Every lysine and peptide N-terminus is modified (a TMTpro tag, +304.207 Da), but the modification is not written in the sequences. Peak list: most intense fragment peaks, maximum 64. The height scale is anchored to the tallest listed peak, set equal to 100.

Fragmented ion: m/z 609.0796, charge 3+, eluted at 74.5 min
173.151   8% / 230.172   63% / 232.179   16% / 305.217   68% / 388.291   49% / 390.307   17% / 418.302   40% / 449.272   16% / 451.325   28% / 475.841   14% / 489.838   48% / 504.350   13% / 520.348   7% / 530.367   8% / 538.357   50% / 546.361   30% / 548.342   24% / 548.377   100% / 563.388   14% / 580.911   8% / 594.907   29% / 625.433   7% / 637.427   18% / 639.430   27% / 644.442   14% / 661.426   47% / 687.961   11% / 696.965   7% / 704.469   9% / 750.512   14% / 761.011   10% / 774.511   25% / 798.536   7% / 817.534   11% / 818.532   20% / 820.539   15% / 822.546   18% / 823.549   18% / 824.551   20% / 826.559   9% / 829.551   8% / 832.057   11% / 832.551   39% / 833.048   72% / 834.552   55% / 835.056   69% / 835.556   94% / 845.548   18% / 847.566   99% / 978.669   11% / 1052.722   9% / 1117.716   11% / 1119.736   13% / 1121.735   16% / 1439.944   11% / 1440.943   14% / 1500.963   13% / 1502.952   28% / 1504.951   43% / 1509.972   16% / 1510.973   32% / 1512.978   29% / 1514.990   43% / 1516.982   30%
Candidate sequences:
- LQKPLVSK, almost certain
Modifications: only the fixed ones
Elemental formula: C66[13C]21H152N14[15N]6O20
Precursor mass error: +8.3 ppm
Share of listed intensity explained: 29%
Bond coverage: 7 of 7
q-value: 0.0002
From protein: PDZ domain-containing protein 2 (Pdzd2, E9Q1M1)
Organism: Mus musculus
Stretches of unproven order: none
Peaks accounted for: whole tag at 305.217, a1 at 390.307, b1 at 418.302, y1 at 451.325, b3(2+) at 489.838, y2-H2O at 520.348, y2 at 538.357, b2 at 546.361, b5(2+) at 594.907, y3 at 637.427, b6(2+) at 644.442, b7(2+) at 687.961, y7(2+) at 704.469, y4 at 750.512, y5-H2O at 829.551, y5 at 847.566, b3 at 978.669
Likely co-fragmented peptide: GSVLLAKPK, charge 3, m/z 609.08; its peaks: b2 at 449.272, b3 at 548.342, y2 at 548.377, b4 at 661.426, b5 at 774.511, b6 at 845.548

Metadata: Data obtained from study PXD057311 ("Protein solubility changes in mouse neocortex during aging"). This sample is of Mus musculus origin. Sample details: run type: fraction series; material: neocortex; fraction: basic pH fraction 42. The proteins underwent trypsin digestion. How were the spectra acquired? On Orbitrap Exploris 480, using HCD.